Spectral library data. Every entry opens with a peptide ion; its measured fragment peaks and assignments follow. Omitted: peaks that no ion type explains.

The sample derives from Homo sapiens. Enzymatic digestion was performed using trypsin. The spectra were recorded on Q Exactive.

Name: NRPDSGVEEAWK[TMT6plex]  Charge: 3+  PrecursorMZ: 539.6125
102.055 310 imm(E)
159.092 383 imm(W)
201.086 31 int. EA
213.087 59 int. PD
230.170 300 whole tag
231.098 35 int. EE-CO
241.081 83 int. EE-H2O
254.125 148 b2-NH3
259.092 78 int. EE
271.151 125 b2
300.119 52 int. PDS
376.275 999 y1
483.231 189 b4
545.328 157 y2-NH3
562.355 602 y2
599.288 41 a6
627.284 431 b6
633.391 212 y3
698.356 273 a7
726.353 228 b7
762.428 51 y4
827.401 49 a8
855.397 286 b8
956.443 99 a9
984.438 185 b9
Probability correct: 0.99

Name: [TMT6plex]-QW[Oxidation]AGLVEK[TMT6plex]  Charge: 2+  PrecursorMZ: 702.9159
230.170 999 whole tag
330.234 140 a1
358.229 189 b1
376.276 637 y1
505.318 88 y2
515.301 14 y7-H2O^2
532.306 14 a2
560.303 60 b2
603.345 17 a3
604.387 42 y3
631.340 35 b3
688.360 44 b4
717.471 14 y4
773.448 20 a5
774.485 26 y5
801.445 38 b5
845.529 39 y6
900.515 13 b6
Probability correct: 0.90

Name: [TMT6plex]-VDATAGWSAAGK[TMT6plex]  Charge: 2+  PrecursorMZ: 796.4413
230.113 11 int. TAG
230.170 999 whole tag
244.109 15 int. GW
288.119 14 int. DAT
301.244 174 a1
329.239 146 b1
376.276 159 y1
402.178 11 int. AGWS
433.297 213 y2
444.266 566 b2
487.307 62 a3
504.334 162 y3
515.302 161 b3
575.371 137 y4
588.354 84 a4
598.338 45 b4-H2O
616.350 201 b4
644.392 13 y5-H2O
659.391 44 a5
662.403 194 y5
669.375 27 b5-H2O
687.387 145 b5
716.415 16 a6
744.408 236 b6
787.438 15 precursor-H2O^2
848.481 79 y6
902.493 157 a7
905.503 112 y7
930.486 86 b7
976.539 92 y8
989.531 31 a8
999.508 50 b8-H2O
1017.519 92 b8
1059.571 13 y9-H2O
1070.545 29 b9-H2O
1077.583 39 y9
1088.554 60 b9
1148.626 76 y10
1159.591 38 b10
1198.604 11 b11-H2O
1216.620 21 b11
1263.650 36 y11
Probability correct: 0.90